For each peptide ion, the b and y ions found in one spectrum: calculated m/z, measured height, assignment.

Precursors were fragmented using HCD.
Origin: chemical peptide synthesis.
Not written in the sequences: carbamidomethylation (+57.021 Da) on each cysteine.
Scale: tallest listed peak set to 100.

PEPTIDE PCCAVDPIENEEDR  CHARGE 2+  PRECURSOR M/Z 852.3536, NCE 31
175.119(37) "y1"
258.091(61) "b2"
290.146(6) "y2"
418.121(29) "b3"
419.188(3) "y3"
489.158(39) "b4"
501.230(8) "y8^2+"
548.231(2) "y4"
588.227(19) "b5"
662.274(17) "y5"
703.254(26) "b6"
803.827(3) "y13^2+"
904.401(4) "y7"
913.391(1) "b8"
1001.453(100) "y8"
1116.480(37) "y9"
1156.476(2) "b10"
1215.549(19) "y10"
1286.586(12) "y11"
1446.617(11) "y12"

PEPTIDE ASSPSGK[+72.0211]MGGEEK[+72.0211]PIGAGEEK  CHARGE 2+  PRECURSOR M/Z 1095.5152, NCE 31
147.113(7) "y1"
159.076(1) "b2"
276.155(9) "y2"
343.161(1) "b4"
405.198(3) "y3"
430.193(1) "b5"
462.219(31) "y4"
533.257(11) "y5"
590.278(62) "y6"
687.331(14) "b7"
703.362(5) "y7"
800.415(100) "y8"
818.371(8) "b8"
875.393(3) "b9"
880.922(2) "y16^2+"
932.414(2) "b10"
972.965(47) "y18^2+"
1000.531(10) "y9"
1016.481(30) "y19^2+"
1061.457(1) "b11"
1129.573(10) "y10"
1190.499(3) "b12"
1258.616(3) "y11"
1315.638(11) "y12"
1372.659(40) "y13"
1390.615(12) "b13"
1487.668(1) "b14"
1503.700(29) "y14"
1600.752(2) "b15"
1657.774(1) "b16"
1703.816(1) "y15"
1760.837(4) "y16"
1847.869(3) "y17"
1944.922(2) "y18"

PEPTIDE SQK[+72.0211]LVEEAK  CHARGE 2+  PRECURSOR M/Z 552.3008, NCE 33
147.113(13) "y1"
216.098(40) "b2"
218.150(30) "y2"
347.193(15) "y3"
416.214(42) "b3"
444.755(8) "y7^2+"
476.235(37) "y4"
508.785(3) "y8^2+"
529.298(6) "b4"
575.304(63) "y5"
628.366(2) "b5"
688.388(79) "y6"
757.409(1) "b6"
886.452(1) "b7"
888.504(100) "y7"
1016.562(1) "y8"